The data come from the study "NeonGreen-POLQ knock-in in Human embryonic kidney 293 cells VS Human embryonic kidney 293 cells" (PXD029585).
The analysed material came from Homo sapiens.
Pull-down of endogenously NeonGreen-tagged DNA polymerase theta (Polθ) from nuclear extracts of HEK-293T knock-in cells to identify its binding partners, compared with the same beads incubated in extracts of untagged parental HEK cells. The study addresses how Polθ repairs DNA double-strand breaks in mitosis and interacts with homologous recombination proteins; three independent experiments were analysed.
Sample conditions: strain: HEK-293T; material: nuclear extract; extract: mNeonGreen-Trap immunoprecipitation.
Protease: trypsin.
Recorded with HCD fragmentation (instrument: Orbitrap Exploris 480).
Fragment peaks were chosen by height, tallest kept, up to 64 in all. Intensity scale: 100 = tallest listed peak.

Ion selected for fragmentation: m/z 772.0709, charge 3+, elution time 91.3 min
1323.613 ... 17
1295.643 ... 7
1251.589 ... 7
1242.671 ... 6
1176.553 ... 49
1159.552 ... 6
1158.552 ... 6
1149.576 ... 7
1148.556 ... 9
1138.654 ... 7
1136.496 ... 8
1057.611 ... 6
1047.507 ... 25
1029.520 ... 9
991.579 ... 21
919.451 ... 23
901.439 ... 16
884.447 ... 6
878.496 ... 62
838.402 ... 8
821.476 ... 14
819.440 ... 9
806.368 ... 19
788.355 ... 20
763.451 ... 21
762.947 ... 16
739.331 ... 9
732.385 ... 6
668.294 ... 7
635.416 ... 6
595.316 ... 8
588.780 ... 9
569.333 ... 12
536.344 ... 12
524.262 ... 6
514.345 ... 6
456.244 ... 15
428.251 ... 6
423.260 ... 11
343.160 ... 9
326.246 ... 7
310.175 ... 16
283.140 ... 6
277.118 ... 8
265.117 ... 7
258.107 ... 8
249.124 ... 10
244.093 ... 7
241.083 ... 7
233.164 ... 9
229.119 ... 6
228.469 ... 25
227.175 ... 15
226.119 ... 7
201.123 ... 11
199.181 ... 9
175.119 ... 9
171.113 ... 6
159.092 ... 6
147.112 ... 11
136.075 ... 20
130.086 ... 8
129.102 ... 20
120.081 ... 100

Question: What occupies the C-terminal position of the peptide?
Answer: It is lysine (K).

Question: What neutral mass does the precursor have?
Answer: Result 2313.191 Da; calc: (m/z − 1.00728) × 3.

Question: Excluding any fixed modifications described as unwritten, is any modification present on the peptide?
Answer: None.

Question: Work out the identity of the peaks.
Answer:
m/z 147.112: y1
m/z 310.175: y2
m/z 423.260: y3
m/z 536.344: y4
m/z 635.416: y5
m/z 821.476: y7
m/z 878.496: y8
m/z 991.579: y9
m/z 1138.654: y10
m/z 806.368: b6
m/z 919.451: b7
m/z 1047.507: b8
m/z 524.262: b8 2+
m/z 1176.553: b9
m/z 588.780: b9 2+
m/z 1323.613: b10
m/z 129.102: y1-H2O
m/z 130.086: y1-NH3
m/z 788.355: b6-H2O
m/z 901.439: b7-H2O
m/z 1158.552: b9-H2O
m/z 265.117: a2
m/z 1148.556: a9
m/z 171.113: internal LG
m/z 199.181: internal LL-CO
m/z 201.123: internal DL-CO
m/z 227.175: internal LL
m/z 229.119: internal DL
m/z 244.093: internal GGE
m/z 249.124: internal EF-CO
m/z 258.107: internal QE
m/z 277.118: internal EF
m/z 326.246: internal VLL
m/z 343.160: internal GGEV
m/z 120.081: immonium F
m/z 136.075: immonium Y
m/z 1159.552: b9-H2O M+1

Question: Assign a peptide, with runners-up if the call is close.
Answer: EYLREDLQEFLGGEVLLYK
ID confidence: confident